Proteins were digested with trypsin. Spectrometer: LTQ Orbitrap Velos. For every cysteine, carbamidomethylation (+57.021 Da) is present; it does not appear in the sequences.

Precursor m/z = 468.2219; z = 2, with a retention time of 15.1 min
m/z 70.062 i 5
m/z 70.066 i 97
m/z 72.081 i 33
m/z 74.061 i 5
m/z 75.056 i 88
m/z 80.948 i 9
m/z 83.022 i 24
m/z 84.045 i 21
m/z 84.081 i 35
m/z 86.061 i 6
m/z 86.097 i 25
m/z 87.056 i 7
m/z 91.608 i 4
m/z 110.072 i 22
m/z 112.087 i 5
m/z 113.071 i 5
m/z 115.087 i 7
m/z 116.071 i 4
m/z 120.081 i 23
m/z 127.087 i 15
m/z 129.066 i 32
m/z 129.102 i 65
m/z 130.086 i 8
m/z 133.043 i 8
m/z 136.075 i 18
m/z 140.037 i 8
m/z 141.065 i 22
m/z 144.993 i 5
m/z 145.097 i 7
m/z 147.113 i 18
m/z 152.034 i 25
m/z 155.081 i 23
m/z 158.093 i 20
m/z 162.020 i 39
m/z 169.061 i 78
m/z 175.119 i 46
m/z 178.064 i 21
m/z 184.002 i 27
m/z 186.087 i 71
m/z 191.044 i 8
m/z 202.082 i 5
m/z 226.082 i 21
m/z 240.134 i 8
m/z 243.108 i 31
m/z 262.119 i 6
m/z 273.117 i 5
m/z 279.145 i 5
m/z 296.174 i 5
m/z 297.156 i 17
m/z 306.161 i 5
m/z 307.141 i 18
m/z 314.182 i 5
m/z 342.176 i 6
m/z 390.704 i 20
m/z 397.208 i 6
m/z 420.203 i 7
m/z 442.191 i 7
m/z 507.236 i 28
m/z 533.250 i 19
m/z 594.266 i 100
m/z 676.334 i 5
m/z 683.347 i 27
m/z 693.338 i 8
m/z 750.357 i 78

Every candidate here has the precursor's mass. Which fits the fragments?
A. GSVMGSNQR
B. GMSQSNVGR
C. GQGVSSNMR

Option C: GQGVSSNMR. Matched b and y ions by option: 1 for A, 1 for B and 10 for C.

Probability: 99%
Fragment annotation:
72.081: Imm-V
84.045: Imm-Q-NH3
87.056: Imm-N
112.087: Imm-R-NH3
158.093: a2
169.061: b2-NH3
175.119: y1
186.087: b2
226.082: b3-NH3
243.108: b3
306.161: y2
314.182: a4
342.176: b4
420.203: y3
507.236: y4
594.266: y5
693.338: y6
750.357: y7